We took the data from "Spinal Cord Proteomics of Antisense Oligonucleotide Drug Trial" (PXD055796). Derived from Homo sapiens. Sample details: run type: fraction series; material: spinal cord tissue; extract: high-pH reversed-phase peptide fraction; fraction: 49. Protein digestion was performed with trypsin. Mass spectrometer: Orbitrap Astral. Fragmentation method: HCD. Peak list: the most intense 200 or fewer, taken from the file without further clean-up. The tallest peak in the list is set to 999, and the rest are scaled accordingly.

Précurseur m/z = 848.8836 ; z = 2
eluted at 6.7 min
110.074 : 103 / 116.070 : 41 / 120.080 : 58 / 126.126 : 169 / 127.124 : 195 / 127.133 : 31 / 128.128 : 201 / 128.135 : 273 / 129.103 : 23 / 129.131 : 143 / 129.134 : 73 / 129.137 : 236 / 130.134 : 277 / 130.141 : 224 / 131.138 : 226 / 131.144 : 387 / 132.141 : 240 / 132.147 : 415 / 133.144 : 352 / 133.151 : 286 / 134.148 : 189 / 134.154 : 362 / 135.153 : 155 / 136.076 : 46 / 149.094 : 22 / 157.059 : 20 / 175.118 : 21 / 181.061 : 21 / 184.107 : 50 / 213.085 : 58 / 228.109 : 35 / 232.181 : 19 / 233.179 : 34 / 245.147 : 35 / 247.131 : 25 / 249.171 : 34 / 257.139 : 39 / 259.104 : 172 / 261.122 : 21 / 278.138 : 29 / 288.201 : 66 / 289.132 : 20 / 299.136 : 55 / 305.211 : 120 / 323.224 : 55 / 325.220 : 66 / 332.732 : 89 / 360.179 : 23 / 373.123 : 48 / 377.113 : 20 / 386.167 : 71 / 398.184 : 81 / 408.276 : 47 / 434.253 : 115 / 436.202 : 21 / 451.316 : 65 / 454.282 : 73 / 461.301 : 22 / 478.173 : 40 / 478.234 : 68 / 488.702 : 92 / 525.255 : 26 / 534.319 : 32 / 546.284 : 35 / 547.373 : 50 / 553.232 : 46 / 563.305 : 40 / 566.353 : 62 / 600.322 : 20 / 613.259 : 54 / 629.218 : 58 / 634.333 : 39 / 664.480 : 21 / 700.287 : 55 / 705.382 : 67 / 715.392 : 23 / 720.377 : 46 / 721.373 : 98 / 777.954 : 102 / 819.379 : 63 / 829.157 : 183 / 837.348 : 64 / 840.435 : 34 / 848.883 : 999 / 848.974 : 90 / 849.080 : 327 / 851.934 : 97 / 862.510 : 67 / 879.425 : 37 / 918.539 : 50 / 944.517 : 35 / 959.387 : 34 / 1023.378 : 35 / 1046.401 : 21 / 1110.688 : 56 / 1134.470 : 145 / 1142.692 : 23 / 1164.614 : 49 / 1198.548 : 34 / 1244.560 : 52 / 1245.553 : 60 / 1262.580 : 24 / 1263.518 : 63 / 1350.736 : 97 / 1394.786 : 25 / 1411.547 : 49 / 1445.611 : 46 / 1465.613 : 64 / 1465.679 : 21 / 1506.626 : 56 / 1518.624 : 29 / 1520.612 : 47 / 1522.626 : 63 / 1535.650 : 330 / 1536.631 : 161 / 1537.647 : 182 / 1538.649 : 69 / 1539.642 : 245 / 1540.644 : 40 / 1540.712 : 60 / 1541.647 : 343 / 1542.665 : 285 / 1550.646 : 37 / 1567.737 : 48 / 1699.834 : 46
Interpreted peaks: 175.118: y1, 613.259: y4, 700.287: y5, 488.702: y7^2+, 1134.470: y9, 1263.518: y10, 434.253: b1, 563.305: b2, 634.333: b3, 721.373: b4, 1244.560: b8, 1522.626: b10, 289.132: y2-NH3, 436.202: y3-NH3, 959.387: y7-NH3, 1046.401: y8-NH3, 848.883: p^2+, 120.080: immonium F, 305.211: intact tag, 126.126: reporter ion, 127.124: reporter ion, 127.133: reporter ion, 128.128: reporter ion, 128.135: reporter ion, 129.131: reporter ion, 129.134: reporter ion, 129.137: reporter ion, 130.134: reporter ion, 130.141: reporter ion, 131.138: reporter ion, 131.144: reporter ion, 132.141: reporter ion, 132.147: reporter ion, 133.144: reporter ion, 133.151: reporter ion, 134.148: reporter ion, 134.154: reporter ion, 135.153: reporter ion, 1245.553: b8 isotope
Proposed peptide: [TMTpro]-EEASFESC[Carbamidomethyl]FMR - 99%
Mods: a TMTpro tag on the N-terminus and carbamidomethylation on C8 | Formula: C66[13C]7H110N16[15N]2O24S2 | Theoretical neutral mass: 1695.7557 Da | Precursor mass error: -1.8 ppm | Backbone bonds with an ion: 8 of 10 | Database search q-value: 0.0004 | Taxon: Homo sapiens | Observed mass: 1695.753 Da | Stretches of unproven order: F5-E6, F9-M10